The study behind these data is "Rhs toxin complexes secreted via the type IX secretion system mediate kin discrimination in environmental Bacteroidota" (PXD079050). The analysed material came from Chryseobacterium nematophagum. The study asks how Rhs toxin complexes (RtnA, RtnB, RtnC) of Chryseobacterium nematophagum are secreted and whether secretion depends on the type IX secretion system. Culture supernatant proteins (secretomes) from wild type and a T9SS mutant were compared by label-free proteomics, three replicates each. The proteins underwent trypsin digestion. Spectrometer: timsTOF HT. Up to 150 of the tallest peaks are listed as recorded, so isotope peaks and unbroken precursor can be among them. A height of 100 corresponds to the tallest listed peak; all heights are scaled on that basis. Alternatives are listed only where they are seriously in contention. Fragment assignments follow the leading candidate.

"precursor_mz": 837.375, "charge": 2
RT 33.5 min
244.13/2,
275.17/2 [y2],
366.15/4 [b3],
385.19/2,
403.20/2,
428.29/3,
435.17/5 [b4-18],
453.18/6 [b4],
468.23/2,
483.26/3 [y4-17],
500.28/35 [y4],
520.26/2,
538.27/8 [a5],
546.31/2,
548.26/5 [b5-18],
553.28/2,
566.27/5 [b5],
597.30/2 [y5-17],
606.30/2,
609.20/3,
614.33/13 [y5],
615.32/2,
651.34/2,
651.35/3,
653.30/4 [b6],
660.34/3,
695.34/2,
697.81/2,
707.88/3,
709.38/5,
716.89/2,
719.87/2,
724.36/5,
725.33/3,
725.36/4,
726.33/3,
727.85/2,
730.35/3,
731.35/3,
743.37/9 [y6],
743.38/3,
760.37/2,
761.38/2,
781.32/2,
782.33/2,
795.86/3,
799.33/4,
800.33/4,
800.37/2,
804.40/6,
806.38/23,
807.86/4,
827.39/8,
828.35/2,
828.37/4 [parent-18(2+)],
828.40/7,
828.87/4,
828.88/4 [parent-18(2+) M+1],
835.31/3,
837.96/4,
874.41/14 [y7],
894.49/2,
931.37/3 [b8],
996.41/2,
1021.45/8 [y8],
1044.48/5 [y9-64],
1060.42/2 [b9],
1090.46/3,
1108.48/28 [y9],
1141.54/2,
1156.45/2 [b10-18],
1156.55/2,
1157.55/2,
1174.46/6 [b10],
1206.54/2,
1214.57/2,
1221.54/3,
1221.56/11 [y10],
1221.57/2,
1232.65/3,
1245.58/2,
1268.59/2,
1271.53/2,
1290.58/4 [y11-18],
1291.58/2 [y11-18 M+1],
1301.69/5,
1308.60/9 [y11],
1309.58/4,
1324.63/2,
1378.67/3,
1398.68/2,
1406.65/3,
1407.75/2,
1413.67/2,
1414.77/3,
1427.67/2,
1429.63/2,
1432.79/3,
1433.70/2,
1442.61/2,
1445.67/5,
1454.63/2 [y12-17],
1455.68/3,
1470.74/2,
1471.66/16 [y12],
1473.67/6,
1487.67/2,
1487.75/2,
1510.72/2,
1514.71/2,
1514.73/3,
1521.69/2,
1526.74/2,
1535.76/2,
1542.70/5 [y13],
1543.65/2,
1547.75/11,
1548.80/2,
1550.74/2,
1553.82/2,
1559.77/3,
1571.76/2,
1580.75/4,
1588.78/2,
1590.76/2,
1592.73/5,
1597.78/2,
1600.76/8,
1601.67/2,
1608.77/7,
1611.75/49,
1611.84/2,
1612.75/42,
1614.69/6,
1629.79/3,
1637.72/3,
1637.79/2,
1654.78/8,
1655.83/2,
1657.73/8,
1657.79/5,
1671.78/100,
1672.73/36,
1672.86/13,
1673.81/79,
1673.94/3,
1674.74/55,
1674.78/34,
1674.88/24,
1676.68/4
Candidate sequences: {"MAYSLSM[Oxidation]MENPQQK": "99%"}
Modifications: oxidation on M7; Calculated monoisotopic mass: 1672.7259 Da; Share of listed intensity explained: 22%; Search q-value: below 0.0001; Measured neutral mass: 1672.735 Da